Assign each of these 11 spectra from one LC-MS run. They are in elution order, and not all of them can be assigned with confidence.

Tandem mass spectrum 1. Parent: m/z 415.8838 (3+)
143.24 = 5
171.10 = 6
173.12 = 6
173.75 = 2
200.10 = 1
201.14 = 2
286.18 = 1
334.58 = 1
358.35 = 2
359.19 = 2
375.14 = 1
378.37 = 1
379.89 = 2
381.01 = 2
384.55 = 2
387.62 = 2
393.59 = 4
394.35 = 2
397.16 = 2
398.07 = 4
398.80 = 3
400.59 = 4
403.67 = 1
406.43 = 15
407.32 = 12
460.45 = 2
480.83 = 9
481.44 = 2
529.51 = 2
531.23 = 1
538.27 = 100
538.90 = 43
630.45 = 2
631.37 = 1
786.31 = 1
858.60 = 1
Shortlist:
1. GIDGKDEAIEAK | fairly high, 90%
Modified residues: none; Chemical formula: C52H88N14O21; Precursor error: +3.8 ppm; Measured neutral mass: 1244.630 Da; Residues the ladder does not order: G4-A8, I9-K12
Fragment ions:
mz,ion
143.24,a2
171.10,b2
201.14,y2-NH3
393.59,b8 2+
397.16,y11 3+
460.45,y4
480.83,y9 2+
538.27,y10 2+

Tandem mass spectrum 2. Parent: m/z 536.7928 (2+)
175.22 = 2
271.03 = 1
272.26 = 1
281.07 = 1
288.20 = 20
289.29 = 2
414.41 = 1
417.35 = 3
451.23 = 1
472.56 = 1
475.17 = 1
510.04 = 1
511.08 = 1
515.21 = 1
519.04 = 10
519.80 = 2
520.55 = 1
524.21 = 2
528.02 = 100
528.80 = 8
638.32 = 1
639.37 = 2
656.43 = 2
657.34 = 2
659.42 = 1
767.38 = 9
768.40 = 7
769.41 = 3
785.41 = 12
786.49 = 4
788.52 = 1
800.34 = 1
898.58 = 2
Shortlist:
1. QRELEELR | high, 98%
Modified residues: none; Chemical formula: C44H77N15O16; Precursor error: +3.5 ppm; Measured neutral mass: 1071.571 Da; Residues the ladder does not order: Q1-E5
Fragment ions:
mz,ion
175.22,y1
288.20,y2
417.35,y3
528.02,prec-H2O 2+
639.37,b5-NH3
656.43,b5
767.38,b6-H2O
785.41,b6
786.49,b6 iso1
898.58,b7

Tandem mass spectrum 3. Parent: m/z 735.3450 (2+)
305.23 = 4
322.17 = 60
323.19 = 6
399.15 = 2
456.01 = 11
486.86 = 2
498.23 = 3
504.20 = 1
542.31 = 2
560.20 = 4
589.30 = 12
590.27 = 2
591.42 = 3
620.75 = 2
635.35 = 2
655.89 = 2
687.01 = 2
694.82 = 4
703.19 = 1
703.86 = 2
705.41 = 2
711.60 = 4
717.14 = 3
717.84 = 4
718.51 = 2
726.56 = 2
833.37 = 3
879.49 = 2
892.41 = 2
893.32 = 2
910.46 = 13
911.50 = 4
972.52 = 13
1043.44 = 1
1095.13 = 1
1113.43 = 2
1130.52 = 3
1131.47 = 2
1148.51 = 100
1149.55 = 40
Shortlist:
1. AAGSASDYRGPDFR | fairly high, 90%
Modified residues: none; Chemical formula: C62H92N20O22; Precursor error: +4.0 ppm; Measured neutral mass: 1468.675 Da; Residues the ladder does not order: A1-D7, Y8-R9, G10-D12, F13-R14
Fragment ions:
mz,ion
305.23,y2-NH3
322.17,y2
456.01,y7 2+
560.20,b7
591.42,y5
705.41,b8-H2O
879.49,b9
910.46,y7
911.50,y7 iso1
1130.52,b12-H2O
1148.51,b12
1149.55,b12 iso1

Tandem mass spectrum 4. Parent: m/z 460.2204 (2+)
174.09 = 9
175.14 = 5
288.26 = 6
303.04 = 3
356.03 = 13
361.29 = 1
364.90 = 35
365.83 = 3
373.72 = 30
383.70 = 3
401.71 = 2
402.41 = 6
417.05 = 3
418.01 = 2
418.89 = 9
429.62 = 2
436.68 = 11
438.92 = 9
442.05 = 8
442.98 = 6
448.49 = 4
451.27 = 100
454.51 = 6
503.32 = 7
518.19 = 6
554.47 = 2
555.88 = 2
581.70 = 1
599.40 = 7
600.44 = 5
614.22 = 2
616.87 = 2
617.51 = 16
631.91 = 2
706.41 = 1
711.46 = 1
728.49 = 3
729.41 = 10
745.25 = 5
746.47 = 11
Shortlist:
1. [Acetyl]-MENTNLR | high, 99%
Modified residues: acetylation on the N-terminus; Chemical formula: C36H62N12O14S; Precursor error: +3.6 ppm; Measured neutral mass: 918.426 Da; Residues the ladder does not order: none
Fragment ions:
mz,ion
174.09,b1
175.14,y1
288.26,y2
303.04,b2
364.90,y6-H2O 2+
373.72,y6 2+
402.41,y3
417.05,b3
451.27,prec-H2O 2+
503.32,y4
518.19,b4
599.40,y5-H2O
614.22,b5-H2O
617.51,y5
728.49,y6-H2O
729.41,y6-NH3
745.25,b6
746.47,y6

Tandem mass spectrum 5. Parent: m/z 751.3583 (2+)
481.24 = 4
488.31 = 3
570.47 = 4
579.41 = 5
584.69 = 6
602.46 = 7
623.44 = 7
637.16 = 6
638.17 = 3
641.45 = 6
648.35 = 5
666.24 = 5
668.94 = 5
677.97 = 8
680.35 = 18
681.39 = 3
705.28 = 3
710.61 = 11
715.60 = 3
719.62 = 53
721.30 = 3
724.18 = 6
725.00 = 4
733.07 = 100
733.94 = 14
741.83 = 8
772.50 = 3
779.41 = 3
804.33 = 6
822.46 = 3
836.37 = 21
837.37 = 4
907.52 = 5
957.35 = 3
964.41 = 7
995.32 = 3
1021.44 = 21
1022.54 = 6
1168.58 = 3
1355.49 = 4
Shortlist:
1. YGLM[Oxidation]GGAGVTM[Oxidation]DVAK | high, 99%
Modified residues: oxidation on M4 and oxidation on M11; Chemical formula: C63H104N16O22S2; Precursor error: +4.5 ppm; Measured neutral mass: 1500.702 Da; Residues the ladder does not order: Y1-G2, M11-A14
Fragment ions:
mz,ion
481.24,b4
579.41,y5
641.45,y13 2+
648.35,b7-H2O
666.24,b7
680.35,y6
681.39,y6 iso1
705.28,b8-H2O
779.41,y7
804.33,b9-H2O
822.46,b9
836.37,y8
837.37,y8 iso1
907.52,y9
964.41,y10
1021.44,y11
1022.54,y11 iso1
1168.58,y12
1355.49,b14

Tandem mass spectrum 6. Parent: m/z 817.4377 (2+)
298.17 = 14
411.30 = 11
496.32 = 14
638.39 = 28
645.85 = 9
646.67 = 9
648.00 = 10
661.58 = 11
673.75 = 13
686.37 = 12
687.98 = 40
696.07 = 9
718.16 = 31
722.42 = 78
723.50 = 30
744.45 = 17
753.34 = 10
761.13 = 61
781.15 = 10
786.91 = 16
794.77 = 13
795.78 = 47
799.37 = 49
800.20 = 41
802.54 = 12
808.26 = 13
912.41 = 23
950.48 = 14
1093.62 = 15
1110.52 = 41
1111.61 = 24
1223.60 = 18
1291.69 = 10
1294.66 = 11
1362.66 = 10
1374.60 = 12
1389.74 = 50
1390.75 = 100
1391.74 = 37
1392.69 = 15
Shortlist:
1. IPEAIC[Carbamidomethyl]DIPEHVIK | high, 99%
Modified residues: carbamidomethylation on C6; Chemical formula: C73H120N18O22S; Precursor error: +3.9 ppm; Measured neutral mass: 1632.861 Da; Residues the ladder does not order: P2-E3, P9-E10
Fragment ions:
mz,ion
411.30,b4
496.32,y4
638.39,b11 2+
648.00,y11 2+
687.98,b12 2+
722.42,y6
723.50,y6 iso1
744.45,b13 2+
761.13,y13 2+
799.37,b7
808.26,prec-H2O 2+
912.41,b8
950.48,y8
1110.52,y9
1111.61,y9 iso1
1223.60,y10
1294.66,y11
1374.60,b12

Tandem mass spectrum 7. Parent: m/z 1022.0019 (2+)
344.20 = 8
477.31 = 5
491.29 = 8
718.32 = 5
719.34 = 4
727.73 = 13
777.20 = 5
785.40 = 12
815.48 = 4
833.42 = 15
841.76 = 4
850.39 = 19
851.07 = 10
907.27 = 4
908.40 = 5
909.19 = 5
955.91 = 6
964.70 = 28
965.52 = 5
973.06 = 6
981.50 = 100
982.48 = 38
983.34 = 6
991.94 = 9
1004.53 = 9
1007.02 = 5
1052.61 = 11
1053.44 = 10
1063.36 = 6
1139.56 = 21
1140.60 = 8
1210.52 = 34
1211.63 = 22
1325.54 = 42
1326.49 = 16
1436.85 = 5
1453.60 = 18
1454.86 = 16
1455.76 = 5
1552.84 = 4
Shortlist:
1. DIDFVKDASAPVSQYMTR | high, 99%
Modified residues: none; Chemical formula: C89H139N23O30S; Precursor error: +5.6 ppm; Measured neutral mass: 2041.989 Da; Residues the ladder does not order: I2-D3, P11-V12, S13-R18
Fragment ions:
mz,ion
344.20,b3
491.29,b4
718.32,b6
727.73,y13 2+
777.20,y14 2+
785.40,y6
815.48,b7-H2O
833.42,b7
850.39,y15 2+
964.70,y17 2+
981.50,y8
982.48,y8 iso1
1052.61,y9
1139.56,y10
1140.60,y10 iso1
1210.52,y11
1211.63,y11 iso1
1325.54,y12
1326.49,y12 iso1
1436.85,y13-NH3
1453.60,y13
1552.84,y14

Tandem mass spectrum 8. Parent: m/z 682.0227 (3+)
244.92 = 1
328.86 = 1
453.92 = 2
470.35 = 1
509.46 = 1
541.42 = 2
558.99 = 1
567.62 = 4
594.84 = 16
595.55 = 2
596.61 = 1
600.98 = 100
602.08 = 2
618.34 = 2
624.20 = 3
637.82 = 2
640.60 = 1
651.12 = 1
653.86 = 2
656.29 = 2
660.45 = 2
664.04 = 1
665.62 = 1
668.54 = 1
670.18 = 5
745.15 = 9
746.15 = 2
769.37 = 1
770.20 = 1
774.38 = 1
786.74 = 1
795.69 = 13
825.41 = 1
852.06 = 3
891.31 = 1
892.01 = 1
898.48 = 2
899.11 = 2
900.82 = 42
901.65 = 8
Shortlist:
1. DEPLTLEIVQHLDAHTGR | high, 99%
Modified residues: none; Chemical formula: C88H142N26O30; Precursor error: +3.8 ppm; Measured neutral mass: 2043.046 Da; Residues the ladder does not order: D1-E2, L6-I8, V9-R18
Fragment ions:
mz,ion
567.62,y10 2+
594.84,y16-H2O 3+
600.98,y16 3+
745.15,y13 2+
795.69,y14 2+
852.06,y15 2+
900.82,y16 2+

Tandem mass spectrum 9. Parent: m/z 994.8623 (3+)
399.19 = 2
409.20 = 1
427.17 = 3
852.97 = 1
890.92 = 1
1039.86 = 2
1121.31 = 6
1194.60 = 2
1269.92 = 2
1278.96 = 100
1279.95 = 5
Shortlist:
1. AGGAGIPAFYTPTAVGTVLQTGGQITKYDK | low, 60%
2. other | low, 40%
Measured neutral mass: 2981.565 Da
Fragment ions:
mz,ion
399.19,a6
427.17,b6
1039.86,y20 2+
1121.31,y21 2+
1194.60,y22 2+
1278.96,y24 2+

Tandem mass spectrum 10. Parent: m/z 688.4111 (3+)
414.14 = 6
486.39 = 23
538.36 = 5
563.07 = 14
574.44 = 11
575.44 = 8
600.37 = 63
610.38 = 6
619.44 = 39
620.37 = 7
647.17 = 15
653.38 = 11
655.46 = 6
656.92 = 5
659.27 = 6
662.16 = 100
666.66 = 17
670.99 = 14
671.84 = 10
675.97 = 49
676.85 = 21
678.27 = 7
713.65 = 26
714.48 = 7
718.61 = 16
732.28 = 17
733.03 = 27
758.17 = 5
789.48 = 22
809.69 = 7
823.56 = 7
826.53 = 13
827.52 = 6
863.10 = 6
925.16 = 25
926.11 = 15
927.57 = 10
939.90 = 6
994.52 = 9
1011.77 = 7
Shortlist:
1. LDVEKDIPTLLIINPITR | fairly high, 90%
Modified residues: none; Chemical formula: C94H163N23O28; Precursor error: +3.7 ppm; Measured neutral mass: 2062.211 Da; Residues the ladder does not order: L1-T9, P15-R18
Fragment ions:
mz,ion
486.39,y4
563.07,b10 2+
600.37,y5
610.38,b11-H2O 2+
619.44,b11 2+
675.97,b12 2+
713.65,y6
714.48,y6 iso1
789.48,b14 2+
826.53,y7
827.52,y7 iso1
1011.77,b9

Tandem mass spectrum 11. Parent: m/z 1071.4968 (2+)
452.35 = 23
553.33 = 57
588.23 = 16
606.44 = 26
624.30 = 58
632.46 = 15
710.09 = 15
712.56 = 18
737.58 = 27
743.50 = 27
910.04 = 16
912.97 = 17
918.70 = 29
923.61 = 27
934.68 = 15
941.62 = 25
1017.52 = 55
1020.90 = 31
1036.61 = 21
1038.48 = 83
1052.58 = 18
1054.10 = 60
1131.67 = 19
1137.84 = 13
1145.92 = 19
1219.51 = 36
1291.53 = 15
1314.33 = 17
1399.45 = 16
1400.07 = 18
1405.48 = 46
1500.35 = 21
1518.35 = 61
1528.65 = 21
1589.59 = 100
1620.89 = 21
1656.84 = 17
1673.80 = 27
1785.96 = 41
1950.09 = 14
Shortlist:
1. NEIEQEDFVDWLATNYR | high, 99%
Modified residues: none; Chemical formula: C95H136N24O33; Precursor error: +4.1 ppm; Measured neutral mass: 2140.979 Da; Residues the ladder does not order: N1-I3, D7-F8, N15-R17
Fragment ions:
mz,ion
452.35,y3
553.33,y4
606.44,y5-H2O
624.30,y5
737.58,y6
743.50,b6
923.61,y7
1038.48,y8
1137.84,y9
1219.51,b10
1399.45,y11
1405.48,b11
1528.65,y12
1589.59,b13
1656.84,y13
1673.80,b14-NH3
1785.96,y14

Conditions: The sample originates from Trypanosoma brucei. Conditions of this sample: material: cell lysate; treatment: affinity pull-down with TbUMSBP2 bait; extract: high-salt eluate, SDS-PAGE gel band, tryptic digest. For digestion, trypsin was used. Instrument = LTQ Orbitrap; fragmentation = CID. Fragment m/z values are accurate only to about 0.5.